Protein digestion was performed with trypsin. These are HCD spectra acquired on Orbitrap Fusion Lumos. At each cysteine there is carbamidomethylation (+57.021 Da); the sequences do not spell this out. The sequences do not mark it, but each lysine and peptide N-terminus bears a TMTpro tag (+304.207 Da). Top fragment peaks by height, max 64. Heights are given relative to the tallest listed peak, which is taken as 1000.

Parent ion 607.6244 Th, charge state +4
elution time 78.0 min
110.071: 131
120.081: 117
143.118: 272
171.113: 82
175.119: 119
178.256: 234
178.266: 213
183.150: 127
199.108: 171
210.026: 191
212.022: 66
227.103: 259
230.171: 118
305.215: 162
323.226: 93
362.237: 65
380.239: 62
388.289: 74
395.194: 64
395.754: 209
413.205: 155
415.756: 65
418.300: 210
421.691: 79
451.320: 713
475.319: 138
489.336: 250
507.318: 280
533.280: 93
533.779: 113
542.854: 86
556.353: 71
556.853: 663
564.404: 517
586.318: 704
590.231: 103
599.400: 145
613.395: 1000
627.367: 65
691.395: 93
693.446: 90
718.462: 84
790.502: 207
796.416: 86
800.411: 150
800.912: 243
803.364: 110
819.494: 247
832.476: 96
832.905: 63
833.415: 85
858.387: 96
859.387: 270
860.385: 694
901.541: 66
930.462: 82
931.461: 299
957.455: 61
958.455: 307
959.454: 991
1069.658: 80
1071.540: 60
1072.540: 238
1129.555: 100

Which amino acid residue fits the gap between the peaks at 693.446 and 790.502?
They sit 97.056 apart, and that matches proline (P) (residue mass 97.053).

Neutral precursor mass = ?
It comes to 2426.468 Da, via (m/z − 1.00728) × 4.

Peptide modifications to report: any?
The answer is no.

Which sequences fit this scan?
1. FKEVIPISDPELK (confidence 0.99)

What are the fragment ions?
y1 = 451.320, y2 = 564.404, y3 = 693.446, y4 = 790.502, y4^2 = 395.754, b3^2 = 507.318, b4^2 = 556.853, b5^2 = 613.395, b7^2 = 718.462, b9^2 = 819.494, internal PISD = 413.205, immonium F = 120.081, tag ion = 305.215

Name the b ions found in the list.
b3, b4, b5, b7 and b9.

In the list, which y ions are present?
y1, y2, y3 and y4.

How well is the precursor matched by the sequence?
The calculated m/z is 607.6224, so the error is +3.2 ppm.

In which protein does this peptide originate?
Serine/threonine-protein phosphatase 4 regulatory subunit 3A (Ppp4r3a, Q6P2K6), residues 246 to 258.